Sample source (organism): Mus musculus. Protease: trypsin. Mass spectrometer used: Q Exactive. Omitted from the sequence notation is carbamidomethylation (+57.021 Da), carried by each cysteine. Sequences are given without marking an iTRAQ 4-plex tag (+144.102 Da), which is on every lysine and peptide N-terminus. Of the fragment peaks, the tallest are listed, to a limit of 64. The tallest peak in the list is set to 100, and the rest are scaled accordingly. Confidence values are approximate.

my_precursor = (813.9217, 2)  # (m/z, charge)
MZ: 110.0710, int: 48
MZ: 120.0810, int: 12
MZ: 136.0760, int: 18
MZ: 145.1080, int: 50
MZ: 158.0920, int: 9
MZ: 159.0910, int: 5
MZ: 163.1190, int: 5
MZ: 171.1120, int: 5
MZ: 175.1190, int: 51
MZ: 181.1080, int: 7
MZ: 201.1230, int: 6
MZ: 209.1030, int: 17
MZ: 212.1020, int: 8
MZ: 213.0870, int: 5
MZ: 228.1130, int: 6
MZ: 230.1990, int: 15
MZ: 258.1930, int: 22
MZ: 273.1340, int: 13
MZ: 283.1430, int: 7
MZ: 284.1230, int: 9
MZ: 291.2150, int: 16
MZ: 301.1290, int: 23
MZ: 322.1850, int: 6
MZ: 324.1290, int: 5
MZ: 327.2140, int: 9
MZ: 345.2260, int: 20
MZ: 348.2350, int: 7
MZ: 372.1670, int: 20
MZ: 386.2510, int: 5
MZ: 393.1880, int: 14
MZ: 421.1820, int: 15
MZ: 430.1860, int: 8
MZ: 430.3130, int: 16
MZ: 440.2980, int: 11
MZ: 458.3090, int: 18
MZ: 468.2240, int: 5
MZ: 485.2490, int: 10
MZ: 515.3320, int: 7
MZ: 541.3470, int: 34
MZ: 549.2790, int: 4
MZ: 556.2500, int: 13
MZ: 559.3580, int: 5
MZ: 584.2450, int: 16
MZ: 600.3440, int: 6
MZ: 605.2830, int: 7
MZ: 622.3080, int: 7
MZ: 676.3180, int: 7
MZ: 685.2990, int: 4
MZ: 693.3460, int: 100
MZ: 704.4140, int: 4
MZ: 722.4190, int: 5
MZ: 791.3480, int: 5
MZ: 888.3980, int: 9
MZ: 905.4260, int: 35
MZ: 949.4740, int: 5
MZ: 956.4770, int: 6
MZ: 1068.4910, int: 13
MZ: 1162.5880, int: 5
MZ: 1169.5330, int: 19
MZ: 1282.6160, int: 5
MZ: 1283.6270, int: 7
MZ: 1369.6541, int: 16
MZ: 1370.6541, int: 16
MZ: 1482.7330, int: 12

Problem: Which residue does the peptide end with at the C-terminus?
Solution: The residue is arginine (R).

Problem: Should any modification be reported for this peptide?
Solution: Nope.

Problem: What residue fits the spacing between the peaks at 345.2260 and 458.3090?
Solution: A gap of 113.0830 fits leucine or isoleucine (L/I), residue mass 113.0841.

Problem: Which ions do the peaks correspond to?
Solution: y1 +R at 175.1190; y2 +F at 322.1850; y3 +Y at 485.2490; y4 +H at 622.3080; y5 +A at 693.3460; y7 +PD at 905.4260; y8 +Y at 1068.4910; y9 +T at 1169.5330; y10 +L at 1282.6160; y11 +S at 1369.6541; b1 +L at 258.1930; b2 +S at 345.2260; b3 +L at 458.3090; b4 +T at 559.3580; b5 +Y at 722.4190; y1-NH3 at 158.0920; y3-NH3 at 468.2240; y4-NH3 at 605.2830; y5-NH3 at 676.3180; y6-NH3 at 791.3480; y7-NH3 at 888.3980; b2-H2O at 327.2140; b3-H2O at 440.2980; b4-H2O at 541.3470; b5-H2O at 704.4140; a1 at 230.1990; a3 at 430.3130; internal AH-CO at 181.1080; internal SL at 201.1230; internal AH at 209.1030; internal PD at 213.0870; internal HY-CO at 273.1340; internal PDA at 284.1230; internal HY at 301.1290; internal DAH at 324.1290; internal AHY at 372.1670; internal PDAH at 421.1820; internal PDAHY at 584.2450; immonium H at 110.0710; immonium F at 120.0810; immonium Y at 136.0760; whole tag at 145.1080; y10 iso1 at 1283.6270; y11 iso1 at 1370.6541

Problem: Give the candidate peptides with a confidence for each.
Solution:
- LSLTYPDAHYFR, probability 0.99

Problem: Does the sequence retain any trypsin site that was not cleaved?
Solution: Zero.